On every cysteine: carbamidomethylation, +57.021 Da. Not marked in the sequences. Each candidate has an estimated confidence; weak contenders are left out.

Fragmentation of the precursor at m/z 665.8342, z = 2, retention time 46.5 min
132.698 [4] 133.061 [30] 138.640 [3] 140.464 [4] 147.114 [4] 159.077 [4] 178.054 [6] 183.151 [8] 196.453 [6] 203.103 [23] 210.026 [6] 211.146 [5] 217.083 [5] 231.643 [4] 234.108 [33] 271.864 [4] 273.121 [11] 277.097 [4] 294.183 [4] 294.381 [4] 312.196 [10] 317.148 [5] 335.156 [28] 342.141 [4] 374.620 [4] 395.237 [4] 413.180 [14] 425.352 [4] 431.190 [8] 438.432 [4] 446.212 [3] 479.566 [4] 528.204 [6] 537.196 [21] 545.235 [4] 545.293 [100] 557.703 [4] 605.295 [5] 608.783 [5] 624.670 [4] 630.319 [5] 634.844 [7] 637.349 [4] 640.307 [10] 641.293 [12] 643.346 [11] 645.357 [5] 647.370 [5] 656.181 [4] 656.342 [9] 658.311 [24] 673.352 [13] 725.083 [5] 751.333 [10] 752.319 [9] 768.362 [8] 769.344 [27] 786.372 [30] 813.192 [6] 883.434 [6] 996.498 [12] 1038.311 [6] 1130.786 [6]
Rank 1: SANSANLQPITTN
Conf.: 0.99
Modifications: none; Chemical formula: C54H91N17O22; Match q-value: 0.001; From protein: Pre-mRNA-splicing factor cwf28 (cwf28, O43031); Position in protein: 152-164; Protein's organism: Schizosaccharomyces pombe; Stretches of unproven order: S1-A2, S4-A5
Annotation:
133.061	y1
159.077	b2
183.151	int. PI-CO
203.103	int. TT
211.146	int. PI
217.083	y2-NH3
234.108	y2
273.121	b3
317.148	y3-H2O
335.156	y3
342.141	b4-H2O
413.180	b5-H2O
431.190	b5
528.204	b6-NH3
545.235	b6
545.293	y5
630.319	a7
640.307	b7-H2O
641.293	b7-NH3
658.311	b7
673.352	y6
768.362	b8-H2O
769.344	b8-NH3
786.372	b8
883.434	b9
996.498	b10

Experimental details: Origin (species): Schizosaccharomyces pombe. Conditions of this sample: strain: h- cwf28-TAP::KanMX4; genotype: Cwf28 C-terminally TAP-tagged; material: tandem affinity purification eluate from cells; treatment: bait: Cwf28-TAP; medium: YE + 5S, 32 °C; extract: tandem affinity purification, tryptic digest. The proteins had been digested by trypsin. These are HCD spectra acquired on LTQ Orbitrap Elite.